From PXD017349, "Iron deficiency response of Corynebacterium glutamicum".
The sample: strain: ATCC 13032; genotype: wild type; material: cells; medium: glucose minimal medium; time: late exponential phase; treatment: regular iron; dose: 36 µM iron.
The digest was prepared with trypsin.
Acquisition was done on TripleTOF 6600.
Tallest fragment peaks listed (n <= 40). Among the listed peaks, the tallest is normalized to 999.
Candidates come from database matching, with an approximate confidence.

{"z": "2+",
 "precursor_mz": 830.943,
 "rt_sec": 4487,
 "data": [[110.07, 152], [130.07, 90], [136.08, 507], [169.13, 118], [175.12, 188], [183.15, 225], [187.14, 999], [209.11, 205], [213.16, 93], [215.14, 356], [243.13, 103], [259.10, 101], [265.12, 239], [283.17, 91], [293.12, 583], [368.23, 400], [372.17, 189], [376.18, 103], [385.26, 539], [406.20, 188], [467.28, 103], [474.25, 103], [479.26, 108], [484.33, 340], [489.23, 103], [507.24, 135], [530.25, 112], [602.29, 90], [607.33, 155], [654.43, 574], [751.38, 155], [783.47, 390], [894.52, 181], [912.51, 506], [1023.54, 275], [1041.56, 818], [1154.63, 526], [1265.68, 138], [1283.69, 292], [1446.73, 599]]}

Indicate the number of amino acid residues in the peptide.
A total of 14 residues.

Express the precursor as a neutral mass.
With 1.00728 as the proton mass, (m/z − 1.00728) × 2 = 1659.871 Da.

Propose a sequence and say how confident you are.
TIYELEEEGIVPLR - confident

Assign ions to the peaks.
[(136.08, "Imm-Y"), (175.12, "y1"), (187.14, "a2"), (215.14, "b2"), (243.13, "int EL"), (293.12, "int YE"), (368.23, "y3-NH3"), (385.26, "y3"), (406.20, "int IYE"), (489.23, "b4-H2O"), (507.24, "b4"), (654.43, "y6"), (783.47, "y7"), (894.52, "y8-H2O"), (912.51, "y8"), (1023.54, "y9-H2O"), (1041.56, "y9"), (1154.63, "y10"), (1265.68, "y11-H2O"), (1283.69, "y11"), (1446.73, "y12")]